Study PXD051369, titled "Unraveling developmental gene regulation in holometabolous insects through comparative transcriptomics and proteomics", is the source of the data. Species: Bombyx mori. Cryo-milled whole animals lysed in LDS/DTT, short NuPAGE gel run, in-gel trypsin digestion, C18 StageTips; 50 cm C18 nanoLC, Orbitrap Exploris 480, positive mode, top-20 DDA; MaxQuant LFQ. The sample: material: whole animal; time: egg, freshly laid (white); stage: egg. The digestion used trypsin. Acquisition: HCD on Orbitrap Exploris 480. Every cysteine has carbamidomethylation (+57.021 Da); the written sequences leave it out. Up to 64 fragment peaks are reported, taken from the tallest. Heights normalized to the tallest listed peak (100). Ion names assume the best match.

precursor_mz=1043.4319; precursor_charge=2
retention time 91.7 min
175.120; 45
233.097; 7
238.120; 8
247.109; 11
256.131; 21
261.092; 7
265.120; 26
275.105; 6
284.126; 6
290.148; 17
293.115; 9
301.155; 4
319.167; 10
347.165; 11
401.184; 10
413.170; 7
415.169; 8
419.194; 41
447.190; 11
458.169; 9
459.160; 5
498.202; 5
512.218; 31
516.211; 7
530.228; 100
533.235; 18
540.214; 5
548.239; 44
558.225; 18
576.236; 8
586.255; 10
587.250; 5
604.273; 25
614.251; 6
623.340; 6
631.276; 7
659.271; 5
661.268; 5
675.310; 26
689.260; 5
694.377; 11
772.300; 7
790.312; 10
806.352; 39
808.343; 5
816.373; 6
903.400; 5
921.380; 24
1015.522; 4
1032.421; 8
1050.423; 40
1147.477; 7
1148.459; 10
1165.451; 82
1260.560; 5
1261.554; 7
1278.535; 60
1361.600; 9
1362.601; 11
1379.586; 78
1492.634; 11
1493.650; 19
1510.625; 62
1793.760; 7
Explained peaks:
175.120  y1
290.148  y2
419.194  y3
533.235  y4
604.273  y5
675.310  y6
806.352  y7
921.380  y8
1050.423  y9
1165.451  y10
1278.535  y11
1379.586  y12
1510.625  y13
1793.760  y16
293.115  b2
576.236  b5
401.184  y3-H2O
516.211  y4-NH3
587.250  y5-NH3
1032.421  y9-H2O
275.105  b2-H2O
558.225  b5-H2O
689.260  b6-H2O
790.312  b7-H2O
903.400  b8-H2O
1147.477  b10-H2O
1148.459  b10-NH3
265.120  a2
548.239  a5
233.097  int MT
284.126  int N[-17.0265]SV
415.169  int N[-17.0265]SVM
447.190  int YN[-17.0265]SV
Rank 1: EYN[-17.0265]SVMTLDEDMAANEDR
Est. probability: 0.75
Other candidates: none
Neutral mass: 2084.849 Da